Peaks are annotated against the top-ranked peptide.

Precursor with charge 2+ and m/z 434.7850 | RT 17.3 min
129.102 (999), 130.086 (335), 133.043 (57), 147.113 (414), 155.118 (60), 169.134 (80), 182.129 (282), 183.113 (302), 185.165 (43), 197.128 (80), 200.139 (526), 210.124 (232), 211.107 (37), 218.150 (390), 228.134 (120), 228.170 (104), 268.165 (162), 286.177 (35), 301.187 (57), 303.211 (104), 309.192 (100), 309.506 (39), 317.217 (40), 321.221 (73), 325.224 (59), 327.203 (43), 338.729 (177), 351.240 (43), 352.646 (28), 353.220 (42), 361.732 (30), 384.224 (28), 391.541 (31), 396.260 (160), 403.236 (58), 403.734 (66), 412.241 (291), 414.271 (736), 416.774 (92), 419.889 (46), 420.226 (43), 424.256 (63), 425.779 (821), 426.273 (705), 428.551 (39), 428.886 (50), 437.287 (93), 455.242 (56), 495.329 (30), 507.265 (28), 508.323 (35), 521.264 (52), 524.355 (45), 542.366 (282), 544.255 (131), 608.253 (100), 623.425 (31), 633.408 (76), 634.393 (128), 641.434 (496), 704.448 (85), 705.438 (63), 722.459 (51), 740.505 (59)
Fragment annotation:
  147.113 y1 +K
  218.150 y2 +A
  317.217 y3 +V
  414.271 y4 +P
  542.366 y5 +K
  641.434 y6 +V
  321.221 y6^2
  740.505 y7 +V
  228.134 b2 +QV
  327.203 b3 +V
  722.459 b7
  361.732 b7^2
  129.102 y1-H2O
  130.086 y1-NH3
  396.260 y4-H2O
  210.124 b2-H2O
  211.107 b2-NH3
  309.192 b3-H2O
  437.287 b4-H2O
  268.165 b5-NH3^2
  633.408 b6-H2O
  634.393 b6-NH3
  704.448 b7-H2O
  353.220 b7-NH3^2
  200.139 a2
  425.779 precursor-H2O^2
  426.273 precursor-NH3^2
  169.134 int PV-CO
  197.128 int PV
  228.170 int VK
  325.224 int VKP
Best match: QVVKPVAK
ID confidence: 0.99
PTMs: none | Molecular formula: C40H73N11O10 | Theoretical neutral mass: 867.5542 Da | Precursor mass error: +1.4 ppm | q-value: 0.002 | Species: Trichoplusia ni | Observed mass: 867.555 Da | Stretches of unproven order: none

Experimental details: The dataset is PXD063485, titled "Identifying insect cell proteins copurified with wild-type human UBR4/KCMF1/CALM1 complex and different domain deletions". Taxonomy: Trichoplusia ni. Sample conditions: strain: High Five cells; material: purified recombinant human UBR4/KCMF1/CALM1 complex with copurified insect proteins; extract: HisTrap affinity and size-exclusion purification. Proteins were digested with trypsin. Note that the data were acquired on Orbitrap Exploris 480 with HCD fragmentation.